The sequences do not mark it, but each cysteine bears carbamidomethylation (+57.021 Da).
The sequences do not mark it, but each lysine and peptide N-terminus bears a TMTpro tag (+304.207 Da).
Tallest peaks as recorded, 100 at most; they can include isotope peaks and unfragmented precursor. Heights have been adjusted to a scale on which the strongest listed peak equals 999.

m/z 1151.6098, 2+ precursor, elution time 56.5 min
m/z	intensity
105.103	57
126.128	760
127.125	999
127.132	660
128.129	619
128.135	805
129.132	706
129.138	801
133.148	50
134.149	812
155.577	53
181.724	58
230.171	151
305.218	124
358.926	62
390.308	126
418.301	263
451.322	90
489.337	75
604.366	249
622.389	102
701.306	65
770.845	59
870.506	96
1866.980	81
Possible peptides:
1. IADFGFSNEFTFGNK: high
Mods: only the fixed ones
Theoretical neutral mass: 2301.1927 Da
Bonds covered: 6 of 14
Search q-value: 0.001
Species: Mus musculus
Order not fixed by the main ion series: F4-F10, T11-F12, G13-N14
Peak labels: reporter ion = 126.128; reporter ion = 127.125; reporter ion = 127.132; reporter ion = 128.129; reporter ion = 128.135; reporter ion = 129.132; reporter ion = 129.138; reporter ion = 133.148; reporter ion = 134.149; intact tag = 305.218; a1 = 390.308; b1 = 418.301; y1 = 451.322; b2 = 489.337; b3 = 604.366; y3 = 622.389; y5 = 870.506

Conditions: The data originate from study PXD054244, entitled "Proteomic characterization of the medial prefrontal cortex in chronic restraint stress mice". Organism: Mus musculus. Conditions of this sample: material: medial prefrontal cortex. The protein sample was treated with trypsin for digestion. What were the spectra measured on? Orbitrap Fusion Lumos.